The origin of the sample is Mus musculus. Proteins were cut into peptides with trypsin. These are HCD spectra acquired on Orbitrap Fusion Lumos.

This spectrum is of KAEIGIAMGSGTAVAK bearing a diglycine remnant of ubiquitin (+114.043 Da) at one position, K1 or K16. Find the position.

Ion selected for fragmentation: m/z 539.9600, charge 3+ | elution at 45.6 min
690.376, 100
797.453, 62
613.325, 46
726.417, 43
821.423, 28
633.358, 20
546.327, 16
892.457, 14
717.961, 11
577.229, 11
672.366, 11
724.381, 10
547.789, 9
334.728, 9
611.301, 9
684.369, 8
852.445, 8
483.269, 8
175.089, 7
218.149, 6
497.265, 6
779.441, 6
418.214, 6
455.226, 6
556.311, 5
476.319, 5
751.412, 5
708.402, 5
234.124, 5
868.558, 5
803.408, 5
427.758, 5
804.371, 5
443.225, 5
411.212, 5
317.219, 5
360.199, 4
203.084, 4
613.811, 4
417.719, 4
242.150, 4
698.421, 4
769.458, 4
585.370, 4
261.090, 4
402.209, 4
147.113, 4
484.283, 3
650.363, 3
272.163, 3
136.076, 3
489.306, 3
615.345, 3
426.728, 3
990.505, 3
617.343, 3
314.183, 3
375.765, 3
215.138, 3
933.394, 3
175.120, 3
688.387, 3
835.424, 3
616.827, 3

The site is K1, that is, K(+114.04)AEIGIAMGSGTAVAK. It is K1, and not K16, that fits b_5 at 613.325, y_8 at 690.376 and b_7 at 797.453.

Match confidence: high
Peak labels: 147.113 is y_1 | 175.089 is internal AM-CO | 203.084 is internal AM | 218.149 is y_2 | 242.150 is internal GIA | 272.163 is internal TAV | 314.183 is b_2 | 317.219 is y_3 | 402.209 is y_9-H2O++ | 411.212 is y_9++ | 443.225 is b_3 | 489.306 is y_5 | 546.327 is y_6 | 556.311 is b_4 | 613.325 is b_5 | 615.345 is y_7-H2O | 633.358 is y_7 | 672.366 is y_8-H2O | 690.376 is y_8 | 698.421 is a_6 | 708.402 is b_6-H2O | 726.417 is b_6 | 769.458 is a_7 | 779.441 is b_7-H2O | 797.453 is b_7 | 803.408 is y_9-H2O | 821.423 is y_9 | 892.457 is y_10
Another precursor seems to contribute: KM(+15.99)EGDLNEMEIQLNHANR (4+, m/z 540.26): 175.120 is y_1 | 360.199 is y_3 | 577.229 is b_5 | 611.301 is y_5 | 724.381 is y_6 | 852.445 is y_7 | 933.394 is b_8